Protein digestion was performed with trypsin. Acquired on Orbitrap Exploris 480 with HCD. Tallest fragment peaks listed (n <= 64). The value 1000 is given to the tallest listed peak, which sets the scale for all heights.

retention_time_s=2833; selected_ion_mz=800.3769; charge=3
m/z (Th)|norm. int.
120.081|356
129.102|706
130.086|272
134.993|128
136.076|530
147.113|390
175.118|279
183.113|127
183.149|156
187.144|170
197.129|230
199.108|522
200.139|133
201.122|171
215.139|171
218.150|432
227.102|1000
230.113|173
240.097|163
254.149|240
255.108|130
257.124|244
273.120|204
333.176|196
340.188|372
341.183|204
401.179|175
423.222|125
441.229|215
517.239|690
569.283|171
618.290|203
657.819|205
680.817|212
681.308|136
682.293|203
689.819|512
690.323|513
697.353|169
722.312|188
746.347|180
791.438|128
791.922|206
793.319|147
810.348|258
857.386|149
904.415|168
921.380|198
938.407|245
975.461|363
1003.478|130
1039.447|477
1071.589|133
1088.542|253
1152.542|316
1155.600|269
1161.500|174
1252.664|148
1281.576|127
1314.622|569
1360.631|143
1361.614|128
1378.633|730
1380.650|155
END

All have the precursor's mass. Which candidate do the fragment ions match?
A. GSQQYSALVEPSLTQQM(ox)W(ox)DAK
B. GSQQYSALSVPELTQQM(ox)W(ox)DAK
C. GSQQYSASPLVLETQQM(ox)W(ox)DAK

The answer is B.

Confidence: 90%
Matched peaks:
y(1)-H2O 129.102
y(1)-NH3 130.086
imm(Y) 136.076
y(1) 147.113
LT-CO internal 187.144
VP internal 197.129
PE-CO internal 199.108
y(2)-H2O 200.139
y(2)-NH3 201.122
LT internal 215.139
y(2) 218.150
PE internal 227.102
TQ internal 230.113
b(3)-H2O 255.108
QQ internal 257.124
b(3) 273.120
y(3) 333.176
PEL internal 340.188
b(4) 401.179
y(4)-H2O 517.239
y(5)-CH4SO 618.290
y(11)-CH4SO^2+ 657.819
y(11)-H2O^2+ 680.817
y(11)-NH3^2+ 681.308
y(5) 682.293
y(11)^2+ 689.819
y(11)^2+ M+1 690.323
PELTQQ internal 697.353
b(7) 722.312
y(6)-CH4SO 746.347
y(6)-NH3 793.319
y(6) 810.348
b(9)-H2O 904.415
y(7)-NH3 921.380
y(7) 938.407
y(8)-CH4SO 975.461
b(10)-H2O 1003.478
y(8) 1039.447
y(9)-CH4SO 1088.542
y(9) 1152.542
y(10) 1281.576
y(11)-H2O 1360.631
y(11)-NH3 1361.614
y(11) 1378.633